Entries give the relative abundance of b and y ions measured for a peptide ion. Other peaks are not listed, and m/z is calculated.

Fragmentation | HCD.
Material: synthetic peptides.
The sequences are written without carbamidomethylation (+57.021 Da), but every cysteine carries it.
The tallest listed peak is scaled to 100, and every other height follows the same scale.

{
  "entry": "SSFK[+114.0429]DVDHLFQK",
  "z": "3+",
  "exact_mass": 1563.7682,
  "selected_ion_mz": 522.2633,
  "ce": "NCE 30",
  "mz": [695.859, 622.325, 175.071, 501.256, 422.240, 739.375, 1001.505, 147.113, 535.324, 336.695, 443.743, 672.383, 787.410, 275.171, 394.208, 886.478, 515.733, 679.305, 778.373, 645.809, 893.400, 1030.459, 564.278, 572.275],
  "intensity": [100, 76, 40, 36, 29, 29, 29, 27, 27, 22, 22, 20, 16, 13, 11, 11, 7, 6, 5, 4, 4, 4, 3, 3],
  "ann": ["y10^2+", "y9^2+", "b2", "y8^2+", "y3", "y11^2+", "y8", "y1", "y4", "y5^2+", "y7^2+", "y5", "y6", "y2", "y6^2+", "y7", "b8^2+", "b5", "b6", "b10^2+", "b7", "b8", "b4", "b9^2+"]
}

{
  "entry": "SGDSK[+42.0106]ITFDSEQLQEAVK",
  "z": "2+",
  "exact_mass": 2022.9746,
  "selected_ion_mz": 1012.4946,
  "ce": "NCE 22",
  "mz": [1394.680, 630.309, 1146.564, 1293.632, 517.225, 1507.764, 1031.537, 446.261, 731.357, 878.425, 993.452, 574.320, 317.218, 687.404, 147.113, 882.954, 839.438, 944.505, 815.462, 1450.670, 1578.728, 246.181, 854.389, 1337.586, 1707.771, 889.908, 939.442, 1877.876, 968.979, 1080.484, 1209.527, 1677.869],
  "intensity": [100, 59, 41, 35, 27, 27, 20, 17, 17, 13, 13, 12, 11, 10, 9, 9, 8, 8, 7, 7, 7, 6, 6, 6, 6, 5, 4, 3, 2, 2, 2, 2],
  "ann": ["y12", "b6", "y10", "y11", "b5", "y13", "y9", "y4", "b7", "b8", "b9", "y5", "y3", "y6", "y1", "y15^2+", "y14^2+", "y8", "y7", "b13", "b14", "y2", "b15^2+", "b12", "b15", "b16^2+", "b17^2+", "b17", "y17^2+", "b10", "b11", "y14"]
}

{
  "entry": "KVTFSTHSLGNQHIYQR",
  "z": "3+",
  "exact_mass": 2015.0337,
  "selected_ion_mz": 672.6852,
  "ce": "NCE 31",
  "mz": [894.942, 944.477, 466.241, 844.419, 770.884, 1015.507, 716.384, 579.325, 676.845, 1215.623, 175.119, 608.315, 228.171, 508.257, 727.368, 358.696, 1128.591, 444.732, 303.178, 564.799, 650.836, 958.485, 329.218, 719.365, 801.425],
  "intensity": [100, 50, 40, 34, 32, 29, 26, 24, 22, 17, 16, 15, 13, 12, 12, 11, 11, 8, 5, 5, 5, 5, 4, 4, 4],
  "ann": ["y15^2+", "y16^2+", "y3", "y14^2+", "y13^2+", "y8", "y5", "y4", "y11^2+", "y10", "y1", "y10^2+", "b2", "y8^2+", "y12^2+", "y5^2+", "y9", "b8^2+", "y2", "y9^2+", "b12^2+", "y7", "b3", "b13^2+", "b7"]
}

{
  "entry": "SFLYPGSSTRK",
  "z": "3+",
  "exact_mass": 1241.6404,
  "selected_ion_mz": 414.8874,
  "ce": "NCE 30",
  "mz": [366.704, 732.400, 635.347, 448.235, 235.108, 578.326, 491.294, 348.192, 147.113, 318.177, 404.262, 504.777, 895.463],
  "intensity": [100, 48, 26, 15, 14, 9, 4, 3, 2, 2, 2, 2, 2],
  "ann": ["y7^2+", "y7", "y6", "y8^2+", "b2", "y5", "y4", "b3", "y1", "y6^2+", "y3", "y9^2+", "y8"]
}

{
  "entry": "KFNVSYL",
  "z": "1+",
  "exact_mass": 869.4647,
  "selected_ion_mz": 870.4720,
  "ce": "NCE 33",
  "mz": [489.282, 390.214, 576.314, 739.377, 276.171, 295.165, 382.197, 595.309, 132.102, 481.266],
  "intensity": [100, 61, 55, 43, 32, 22, 17, 6, 2, 2],
  "ann": ["b4", "b3", "b5", "b6", "b2", "y2", "y3", "y5", "y1", "y4"]
}

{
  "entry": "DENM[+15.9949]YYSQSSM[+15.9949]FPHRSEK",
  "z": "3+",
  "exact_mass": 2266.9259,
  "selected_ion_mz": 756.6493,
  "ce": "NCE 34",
  "mz": [753.400, 245.077, 359.120, 718.833, 800.365, 506.155, 147.113, 900.469, 519.289, 377.204, 656.347, 881.896, 611.288, 363.187, 675.317, 1221.568, 1134.536, 276.155, 567.772, 328.677, 450.738, 1047.504],
  "intensity": [100, 50, 43, 36, 33, 24, 23, 23, 21, 20, 19, 19, 14, 12, 8, 8, 7, 6, 6, 4, 4, 4],
  "ann": ["y6", "b2", "b3", "y12^2+", "y13^2+", "b4", "y1", "y7", "y4", "y6^2+", "y5", "y14^2+", "y10^2+", "y3", "y11^2+", "y10", "y9", "y2", "y9^2+", "y5^2+", "y7^2+", "y8"]
}